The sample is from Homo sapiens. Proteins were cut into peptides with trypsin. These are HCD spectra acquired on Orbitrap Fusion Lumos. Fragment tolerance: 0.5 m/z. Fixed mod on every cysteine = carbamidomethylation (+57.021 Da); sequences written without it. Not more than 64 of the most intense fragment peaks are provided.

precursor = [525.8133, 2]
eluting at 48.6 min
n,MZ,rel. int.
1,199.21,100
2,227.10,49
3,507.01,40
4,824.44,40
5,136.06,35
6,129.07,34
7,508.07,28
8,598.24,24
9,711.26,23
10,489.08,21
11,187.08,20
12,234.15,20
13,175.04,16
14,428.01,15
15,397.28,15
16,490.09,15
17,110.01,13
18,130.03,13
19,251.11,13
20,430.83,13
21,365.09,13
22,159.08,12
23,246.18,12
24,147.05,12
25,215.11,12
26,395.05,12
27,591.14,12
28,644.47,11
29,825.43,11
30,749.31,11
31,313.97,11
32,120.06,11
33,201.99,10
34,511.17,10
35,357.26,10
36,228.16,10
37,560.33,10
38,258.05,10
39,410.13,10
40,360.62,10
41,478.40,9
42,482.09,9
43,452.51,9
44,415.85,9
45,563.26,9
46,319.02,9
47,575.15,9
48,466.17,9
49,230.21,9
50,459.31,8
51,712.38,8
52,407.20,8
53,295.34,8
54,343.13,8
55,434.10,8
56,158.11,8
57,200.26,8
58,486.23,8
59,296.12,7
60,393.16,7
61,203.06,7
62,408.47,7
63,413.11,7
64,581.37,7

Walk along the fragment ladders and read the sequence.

The neutral mass of the precursor (m/z 525.8133, 2+) is 1049.612 Da.

Reading the y ions from the C-terminus, with water plus a proton (19.018) as the start:
y1 147.05: +128.03 = K/Q
y2 234.15: +87.10 = S
y3 397.28: +163.13 = Y
y4 511.17: +113.89 = N
y5 598.24: +87.07 = S
y6 711.26: +113.02 = L/I
y7 824.44: +113.18 = L/I
Delta (MH+ - last y): 226.18 = a mass that would fit E + P, or L/I + L/I

Result: <226.18>LLSNYS(K/Q), incomplete where a mass is shown. Each L may be isoleucine.

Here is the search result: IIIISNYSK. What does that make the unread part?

226.18: II, 226.168 by calculation
Its calculated mass is 1049.612 Da, and the precursor gives 1049.612.

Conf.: firm, 99%
Fragment ions: 199.21: a2; 227.10: b2; 824.44: y7; 136.06: imm Y; 129.07: y1-H2O; 598.24: y5; 711.26: y6; 234.15: y2; 397.28: y3; 147.05: y1; 825.43: y7 M+1; 511.17: y4; 712.38: y6 M+1